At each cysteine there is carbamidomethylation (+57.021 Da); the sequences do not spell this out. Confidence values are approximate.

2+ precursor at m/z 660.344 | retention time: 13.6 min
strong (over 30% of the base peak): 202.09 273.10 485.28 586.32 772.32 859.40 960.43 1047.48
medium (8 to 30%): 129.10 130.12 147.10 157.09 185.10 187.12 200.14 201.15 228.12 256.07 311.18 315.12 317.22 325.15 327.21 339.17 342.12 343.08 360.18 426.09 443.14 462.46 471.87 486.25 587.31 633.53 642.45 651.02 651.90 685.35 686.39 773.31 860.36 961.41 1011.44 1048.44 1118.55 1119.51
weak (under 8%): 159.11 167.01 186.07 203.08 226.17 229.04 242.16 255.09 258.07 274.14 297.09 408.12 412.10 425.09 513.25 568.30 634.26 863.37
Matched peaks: y1 +K = 147.10; y3 +GI = 317.22; y5 +PA = 485.28; y6 +T = 586.32; y7 +V = 685.35; y8 +S = 772.32; y9 +S = 859.40; y10 +T = 960.43; y11 +S = 1047.48; y12 +A = 1118.55; b2 +SN = 202.09; b3 +A = 273.10; b4 +S = 360.18; y1-H2O = 129.10; y2-H2O = 242.16; y6-H2O = 568.30; y10-H2O++ = 471.87; b2-NH3 = 185.10; b3-H2O = 255.09; b3-NH3 = 256.07; b4-H2O = 342.12; b5-H2O = 443.14; y5 iso1 = 486.25; y6 iso1 = 587.31; y7 iso1 = 686.39; y8 iso1 = 773.31; y9 iso1 = 860.36; y10 iso1 = 961.41; y11 iso1 = 1048.44; y12 iso1 = 1119.51
Rank 1: SNASTSSVTPAGIK
Reliability: 0.99
Elemental formula: C54H94N16O22 | Calculated mass: 1318.6729 Da | Cleavages seen: 10 of 13 | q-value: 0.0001 | Observed mass: 1318.673 Da | Order taken from the database: S1-N2, P10-A11, G12-I13

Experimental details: Species in the dataset: Drosophila melanogaster and Homo sapiens. The sample: strain: S2. For digestion, trypsin was used. Instrument of acquisition: Orbitrap Fusion. Low-resolution MS/MS; allow 0.5 m/z on fragment masses.